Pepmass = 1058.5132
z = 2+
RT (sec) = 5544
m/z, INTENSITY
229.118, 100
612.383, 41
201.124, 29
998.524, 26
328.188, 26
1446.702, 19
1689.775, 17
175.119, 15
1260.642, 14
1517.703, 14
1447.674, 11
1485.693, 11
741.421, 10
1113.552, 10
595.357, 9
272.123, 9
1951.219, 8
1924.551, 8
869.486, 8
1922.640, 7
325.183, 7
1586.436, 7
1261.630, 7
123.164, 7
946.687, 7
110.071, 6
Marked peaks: y1 = 175.119; y5 = 612.383; y6 = 741.421; y7 = 869.486; y8 = 998.524; y9 = 1113.552; y12 = 1446.702; y13 = 1517.703; y15 = 1689.775; b2 = 229.118; b3 = 328.188; y5-NH3 = 595.357; a2 = 201.124; int VGD = 272.123
Proposed peptides:
#1 VEVVGDAGEFDEQEPNILR (99%)
Mass error: -0.1 ppm | Matched intensity: 77% | Bond coverage: 11 of 18 | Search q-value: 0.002 | Species: Haloferax volcanii | Residues the ladder does not order: V1-E2, G5-D6, G8-F10, P15-L18

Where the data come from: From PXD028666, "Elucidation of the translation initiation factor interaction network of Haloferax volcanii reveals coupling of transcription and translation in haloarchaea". Sample: Haloferax volcanii. The study maps the protein-protein interaction network of archaeal translation initiation factors and RNA polymerase subunits in Haloferax volcanii. N-terminally His6-tagged baits were overproduced in deletion or wild-type strains, affinity isolated under high salt, and co-isolated proteins identified by LC-MS/MS, with DHFR-overproducing and empty-vector strains as negative controls, in three biological replicates. Sample details: material: cytoplasmic extract, nickel affinity eluate; extract: His6-tag co-affinity isolation, tryptic digest. For digestion, trypsin was used. The mass spectrometer used was LTQ Orbitrap Velos, with HCD as the fragmentation method.